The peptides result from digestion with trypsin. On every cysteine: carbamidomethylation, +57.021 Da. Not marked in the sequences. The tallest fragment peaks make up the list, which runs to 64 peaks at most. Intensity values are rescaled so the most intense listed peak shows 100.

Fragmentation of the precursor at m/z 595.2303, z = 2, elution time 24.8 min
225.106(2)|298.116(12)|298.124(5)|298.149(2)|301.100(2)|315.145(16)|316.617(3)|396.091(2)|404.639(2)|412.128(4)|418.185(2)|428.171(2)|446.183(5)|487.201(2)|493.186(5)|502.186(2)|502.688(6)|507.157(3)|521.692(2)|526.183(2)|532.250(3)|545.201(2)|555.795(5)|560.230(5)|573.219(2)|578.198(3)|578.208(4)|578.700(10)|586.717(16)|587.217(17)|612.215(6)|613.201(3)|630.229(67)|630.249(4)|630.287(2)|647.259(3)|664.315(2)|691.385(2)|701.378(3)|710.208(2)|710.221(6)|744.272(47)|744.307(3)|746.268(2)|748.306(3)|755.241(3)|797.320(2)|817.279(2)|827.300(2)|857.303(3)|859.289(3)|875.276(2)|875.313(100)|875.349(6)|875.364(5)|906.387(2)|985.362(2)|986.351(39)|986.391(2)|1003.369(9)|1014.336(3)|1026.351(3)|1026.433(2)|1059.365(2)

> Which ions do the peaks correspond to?
b2-NH3	298.116
b2	315.145
b3-H2O	428.171
b3	446.183
y7-H2O^2+	493.186
y7^2+	502.186
b4	560.230
parent-NH3^2+	586.717
parent-NH3^2+ isotope	587.217
y4-H2O	612.215
y4-NH3	613.201
y4	630.229
y5	744.272
y6-H2O	857.303
y6	875.313
y7-H2O	985.362
y7-NH3	986.351
y7	1003.369

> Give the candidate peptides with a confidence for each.
  WQMNPY(ph)DR	confident, 99%

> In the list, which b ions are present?
b2, b3 and b4.

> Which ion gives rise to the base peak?
The ion observed at m/z 875.313 is y6. It represents the last 6 residues (MNPYDR), charge 1+.

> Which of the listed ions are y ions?
y4, y5, y6 and y7.